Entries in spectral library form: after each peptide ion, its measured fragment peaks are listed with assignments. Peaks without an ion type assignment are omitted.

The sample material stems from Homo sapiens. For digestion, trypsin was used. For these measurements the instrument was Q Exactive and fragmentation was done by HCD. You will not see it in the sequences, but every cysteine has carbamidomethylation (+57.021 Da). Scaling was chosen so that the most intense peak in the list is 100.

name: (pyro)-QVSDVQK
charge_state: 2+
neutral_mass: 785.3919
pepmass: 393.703
productMz: [183.113, 72.081, 576.298, 60.045, 147.113, 374.239, 211.107, 489.266, 129.102, 258.144, 84.081, 203.066, 413.166, 275.171, 130.086, 559.274, 84.045, 288.653, 228.134, 257.160, 298.139, 101.071, 302.135, 175.071, 472.240, 558.289, 187.108]
i: [100.0, 58.3, 47.4, 27.3, 26.9, 21.5, 21.3, 19.7, 19.4, 18.3, 14.2, 13.3, 12.3, 12.2, 11.1, 10.1, 9.6, 8.1, 7.7, 7.6, 7.6, 5.1, 4.5, 4.0, 3.7, 3.1, 2.8]
ion: ["a2", "imm. V", "y5", "imm. S", "y1", "y3", "b2", "y4", "y1-18", "y2-17", "imm. K-17", "SD internal", "b4", "y2", "y1-17", "y5-17", "a1", "y5(2+)", "VQ internal", "y2-18", "b3", "imm. Q", "VSD internal", "SD-28 internal", "y4-17", "y5-18", "VS internal"]
Confidence: 99%